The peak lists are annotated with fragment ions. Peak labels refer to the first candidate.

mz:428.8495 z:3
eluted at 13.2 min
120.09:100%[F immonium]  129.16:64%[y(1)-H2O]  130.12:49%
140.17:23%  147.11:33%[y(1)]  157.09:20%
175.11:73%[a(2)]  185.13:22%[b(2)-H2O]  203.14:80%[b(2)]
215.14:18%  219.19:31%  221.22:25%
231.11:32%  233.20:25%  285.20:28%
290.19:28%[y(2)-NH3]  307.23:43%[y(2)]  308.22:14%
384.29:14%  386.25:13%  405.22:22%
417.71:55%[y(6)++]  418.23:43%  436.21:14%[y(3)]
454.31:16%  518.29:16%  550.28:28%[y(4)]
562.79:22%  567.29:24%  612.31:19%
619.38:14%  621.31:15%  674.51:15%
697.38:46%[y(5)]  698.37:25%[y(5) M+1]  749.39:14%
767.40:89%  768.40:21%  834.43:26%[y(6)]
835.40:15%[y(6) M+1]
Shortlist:
1. DSTFHFNEC(cam)K (0.99)
PTMs: carbamidomethylation on C9; Calculated monoisotopic mass: 1283.5241 Da; Explained intensity: 51%; Bond coverage: 7 of 9; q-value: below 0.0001; Source protein: Uncharacterized protein (Nmar_1195, A9A5T6); Taxon: Nitrosopumilus maritimus

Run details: The origin of the sample is Nitrosopumilus maritimus SCM1. Sample details: strain: SCM1; material: whole cells; medium: trace metal clean medium with 1 mM ammonia. Peptides were generated by digestion with trypsin. Spectra were acquired on Orbitrap Fusion. Fragment m/z values are accurate only to about 0.5.